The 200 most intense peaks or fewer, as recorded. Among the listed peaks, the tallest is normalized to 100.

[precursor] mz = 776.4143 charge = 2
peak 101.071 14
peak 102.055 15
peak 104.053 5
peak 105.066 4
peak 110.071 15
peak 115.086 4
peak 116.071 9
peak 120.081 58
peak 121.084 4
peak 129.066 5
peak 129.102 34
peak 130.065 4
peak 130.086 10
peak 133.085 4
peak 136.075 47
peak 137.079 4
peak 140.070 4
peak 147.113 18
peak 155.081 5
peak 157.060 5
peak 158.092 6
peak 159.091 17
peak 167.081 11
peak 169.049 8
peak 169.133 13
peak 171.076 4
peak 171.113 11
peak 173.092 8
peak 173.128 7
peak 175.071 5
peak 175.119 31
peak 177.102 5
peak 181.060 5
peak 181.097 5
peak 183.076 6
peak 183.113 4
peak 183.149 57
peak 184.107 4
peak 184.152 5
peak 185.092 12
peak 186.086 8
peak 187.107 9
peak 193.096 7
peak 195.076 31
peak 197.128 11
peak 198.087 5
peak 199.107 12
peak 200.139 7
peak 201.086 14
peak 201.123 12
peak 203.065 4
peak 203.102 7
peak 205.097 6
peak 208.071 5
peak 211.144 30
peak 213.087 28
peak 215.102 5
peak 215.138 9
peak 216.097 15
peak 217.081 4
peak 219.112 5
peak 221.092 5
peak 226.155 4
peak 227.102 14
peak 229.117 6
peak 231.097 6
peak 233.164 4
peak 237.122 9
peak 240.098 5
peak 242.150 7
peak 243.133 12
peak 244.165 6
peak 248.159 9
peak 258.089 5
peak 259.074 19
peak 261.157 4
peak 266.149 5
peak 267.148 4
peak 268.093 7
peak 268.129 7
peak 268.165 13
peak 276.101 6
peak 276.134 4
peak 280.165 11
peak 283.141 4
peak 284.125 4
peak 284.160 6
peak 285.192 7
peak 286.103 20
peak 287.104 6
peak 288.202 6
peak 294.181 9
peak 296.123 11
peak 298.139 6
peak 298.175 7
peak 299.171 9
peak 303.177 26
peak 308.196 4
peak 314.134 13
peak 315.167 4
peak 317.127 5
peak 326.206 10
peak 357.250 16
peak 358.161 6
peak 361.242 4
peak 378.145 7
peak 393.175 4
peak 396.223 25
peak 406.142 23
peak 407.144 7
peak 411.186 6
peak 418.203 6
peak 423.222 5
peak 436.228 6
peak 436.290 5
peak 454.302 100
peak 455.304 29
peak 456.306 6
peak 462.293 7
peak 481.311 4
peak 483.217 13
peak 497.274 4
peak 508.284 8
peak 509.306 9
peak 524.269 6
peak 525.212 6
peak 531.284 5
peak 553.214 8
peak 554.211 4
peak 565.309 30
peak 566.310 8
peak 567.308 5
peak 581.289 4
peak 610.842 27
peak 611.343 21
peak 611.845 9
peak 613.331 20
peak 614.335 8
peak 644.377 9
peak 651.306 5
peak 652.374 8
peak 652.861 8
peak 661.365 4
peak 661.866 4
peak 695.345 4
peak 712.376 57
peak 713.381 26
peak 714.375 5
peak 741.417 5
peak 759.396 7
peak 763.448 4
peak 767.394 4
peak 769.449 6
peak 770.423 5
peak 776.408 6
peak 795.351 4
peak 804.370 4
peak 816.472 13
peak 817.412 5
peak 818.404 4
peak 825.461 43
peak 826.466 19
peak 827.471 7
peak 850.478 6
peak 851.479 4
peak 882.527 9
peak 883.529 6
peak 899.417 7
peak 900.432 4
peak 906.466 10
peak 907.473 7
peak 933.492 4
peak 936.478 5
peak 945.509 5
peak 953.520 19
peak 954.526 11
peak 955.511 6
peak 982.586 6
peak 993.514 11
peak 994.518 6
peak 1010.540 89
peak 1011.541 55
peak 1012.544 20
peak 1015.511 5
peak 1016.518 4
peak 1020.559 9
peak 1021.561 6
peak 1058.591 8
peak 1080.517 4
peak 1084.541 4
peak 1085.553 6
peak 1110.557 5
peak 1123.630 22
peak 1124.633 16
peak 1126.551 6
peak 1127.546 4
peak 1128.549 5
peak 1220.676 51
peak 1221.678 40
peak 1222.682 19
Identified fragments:
175.119: y1+ +R
288.202: y2+ +L
508.284: y4+ +GY
565.309: y5+ +G
712.376: y6+ +F
825.461: y7+ +I
953.520: y8+ +Q
1010.540: y9+ +G
1123.630: y10+ +L
1220.676: y11+ +P
610.842: y11++
661.365: y12++ +T
231.097: b2+ +ET
158.092: y1-NH3+
695.345: y6-NH3+
993.514: y9-NH3+
213.087: b2-H2O+
314.134: b3-H2O+
411.186: b4-H2O+
524.269: b5-H2O+
581.289: b6-H2O+
102.055: a1+
203.102: a2+
776.408: precursor++
268.165: PLG internal
299.171: LGQ internal
396.223: PLGQ internal
509.306: PLGQI internal
101.071: Q immonium
120.081: F immonium
136.075: Y immonium
121.084: F immonium isotope
137.079: Y immonium isotope
566.310: y5+ isotope
567.308: y5+ 2nd isotope
611.343: y11++ isotope
611.845: y11++ 2nd isotope
661.866: y12++ isotope
713.381: y6+ isotope
826.466: y7+ isotope
827.471: y7+ 2nd isotope
954.526: y8+ isotope
994.518: y9-NH3+ isotope
1011.541: y9+ isotope
1012.544: y9+ 2nd isotope
1124.633: y10+ isotope
1221.678: y11+ isotope
1222.682: y11+ 2nd isotope
Best candidate: ETTPLGQIFGGYLR
ID confidence: very strong, 99%
Chemical formula: C71H110N18O21
Theoretical neutral mass: 1550.8093 Da
Matched intensity: 41%
Bonds covered: 11 of 13
Residues whose order the peaks leave open: E1-T2, G11-Y12

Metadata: The sample was prepared from Drosophila melanogaster. The proteins were cleaved with trypsin. Instrument = Q Exactive; fragmentation = HCD.